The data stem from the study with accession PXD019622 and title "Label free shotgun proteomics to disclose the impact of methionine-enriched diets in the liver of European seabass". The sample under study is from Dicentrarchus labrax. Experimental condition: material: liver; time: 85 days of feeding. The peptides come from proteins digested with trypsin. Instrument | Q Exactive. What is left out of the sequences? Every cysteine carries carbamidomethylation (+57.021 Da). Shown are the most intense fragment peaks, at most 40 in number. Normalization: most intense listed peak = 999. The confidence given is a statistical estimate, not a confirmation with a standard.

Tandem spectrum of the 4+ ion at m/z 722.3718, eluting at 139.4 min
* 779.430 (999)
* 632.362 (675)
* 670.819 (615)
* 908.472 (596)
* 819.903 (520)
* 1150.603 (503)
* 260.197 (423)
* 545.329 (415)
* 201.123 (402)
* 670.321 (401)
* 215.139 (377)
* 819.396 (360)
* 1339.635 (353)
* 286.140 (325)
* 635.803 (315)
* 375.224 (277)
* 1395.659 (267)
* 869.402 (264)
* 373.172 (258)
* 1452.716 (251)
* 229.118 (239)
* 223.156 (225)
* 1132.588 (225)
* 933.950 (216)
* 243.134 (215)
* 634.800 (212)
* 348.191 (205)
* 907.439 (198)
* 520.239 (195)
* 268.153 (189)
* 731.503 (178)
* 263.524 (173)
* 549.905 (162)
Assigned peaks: y2 at 260.20 | y3 at 375.22 | y5 at 545.33 | y6 at 632.36 | y7 at 779.43 | y8 at 908.47 | y10 at 1150.60 | b2 at 215.14 | b11^2+ at 634.80 | b12 at 1339.64 | b12^2+ at 670.32 | b13 at 1452.72 | b15^2+ at 819.40 | y10-18 at 1132.59 | internal-IS at 201.12 | internal-VE at 229.12 | internal-EL at 243.13 | internal-GVE at 286.14 | internal-SGLD at 373.17 | b12^2+ M+1 at 670.82 | b15^2+ M+1 at 819.90
Peptide: TISHYHETLGEALQGVELEFSGLDIK (90%)
Elemental formula: C129H200N32O43
Error: +4.6 ppm
Matched intensity: 77%
Bond coverage: 12 of 25
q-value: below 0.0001
Protein: Transmembrane 9 superfamily member (tm9sf3, A0A8C4EPT8)
Position in protein: 72-97
Organism: Dicentrarchus labrax
Precursor neutral mass: 2885.458 Da
Order taken from the database: T1-I2, S3-E11, Q14-G15, E17-L18, G22-L23, I25-K26